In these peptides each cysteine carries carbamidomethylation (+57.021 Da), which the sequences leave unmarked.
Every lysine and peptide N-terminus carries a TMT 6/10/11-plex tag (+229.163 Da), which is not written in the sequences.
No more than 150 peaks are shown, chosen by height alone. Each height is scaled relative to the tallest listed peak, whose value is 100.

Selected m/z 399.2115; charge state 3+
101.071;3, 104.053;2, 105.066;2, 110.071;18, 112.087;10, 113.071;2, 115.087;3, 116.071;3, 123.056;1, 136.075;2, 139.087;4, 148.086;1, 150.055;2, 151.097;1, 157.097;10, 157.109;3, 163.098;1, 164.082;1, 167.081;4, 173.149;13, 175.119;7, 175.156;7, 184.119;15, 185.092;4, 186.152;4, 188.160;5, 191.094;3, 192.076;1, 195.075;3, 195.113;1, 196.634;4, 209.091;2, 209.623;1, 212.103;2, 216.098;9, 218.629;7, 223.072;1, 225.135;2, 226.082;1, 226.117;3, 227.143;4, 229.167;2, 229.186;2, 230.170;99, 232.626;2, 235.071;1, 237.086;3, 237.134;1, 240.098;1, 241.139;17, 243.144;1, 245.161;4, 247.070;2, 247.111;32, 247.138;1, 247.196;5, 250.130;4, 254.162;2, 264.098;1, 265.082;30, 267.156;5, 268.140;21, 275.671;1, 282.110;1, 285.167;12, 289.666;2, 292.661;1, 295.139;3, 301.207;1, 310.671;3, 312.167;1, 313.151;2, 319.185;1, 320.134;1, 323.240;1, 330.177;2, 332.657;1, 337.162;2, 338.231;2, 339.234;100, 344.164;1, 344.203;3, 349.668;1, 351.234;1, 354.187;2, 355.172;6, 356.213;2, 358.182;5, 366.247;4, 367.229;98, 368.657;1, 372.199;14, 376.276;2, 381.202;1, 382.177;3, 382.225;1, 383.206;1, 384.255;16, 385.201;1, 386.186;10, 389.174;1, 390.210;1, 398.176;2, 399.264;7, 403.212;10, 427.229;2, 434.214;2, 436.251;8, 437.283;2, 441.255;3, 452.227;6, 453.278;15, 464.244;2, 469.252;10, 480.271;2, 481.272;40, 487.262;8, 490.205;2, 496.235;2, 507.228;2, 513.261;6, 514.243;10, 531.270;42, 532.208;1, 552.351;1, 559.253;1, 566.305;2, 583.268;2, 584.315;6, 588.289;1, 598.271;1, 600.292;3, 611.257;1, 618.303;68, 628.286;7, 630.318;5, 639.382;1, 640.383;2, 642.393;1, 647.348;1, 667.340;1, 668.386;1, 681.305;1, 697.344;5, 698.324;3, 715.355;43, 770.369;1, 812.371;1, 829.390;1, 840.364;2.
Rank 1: HNPSQRPM
Confidence: near certain
Other candidates: n/a
Calculated mass: 1194.6131 Da
Intensity explained: 70%
Bond coverage: 6 of 7
Species: Homo sapiens
Precursor neutral mass: 1194.613 Da
Order taken from the database: P7-M8
Labelled peaks:
- Imm-Q, 101.071
- Imm-M, 104.053
- Imm-H, 110.071
- Imm-R-17, 112.087
- internal PS-28, 157.097
- internal PS-18, 167.081
- b1^2, 184.119
- internal PS, 185.092
- internal NP, 212.103
- internal SQ, 216.098
- whole tag, 230.170
- b2-17^2, 232.626
- b2^2, 241.139
- y2, 247.111
- internal RP, 254.162
- internal QR, 285.167
- b3^2, 289.666
- internal PSQ-18, 295.139
- internal PSQ, 313.151
- a1, 339.234
- y6-17^2, 349.668
- internal SQR-18, 354.187
- y6^2, 358.182
- b1, 367.229
- internal SQR, 372.199
- y3-18, 385.201
- y3-17, 386.186
- y3, 403.212
- a2, 453.278
- b2-17, 464.244
- internal PSQR, 469.252
- b2, 481.272
- y4-18, 513.261
- y4-17, 514.243
- y4, 531.270
- internal PSQRP, 566.305
- y5-18, 600.292
- y5, 618.303
- b4-18, 647.348
- y6-18, 697.344
- y6-17, 698.324
- y6, 715.355
- y7-17, 812.371
- y7, 829.390

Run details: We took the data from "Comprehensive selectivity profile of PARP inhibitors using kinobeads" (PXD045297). Derived from Homo sapiens. The protease here was trypsin.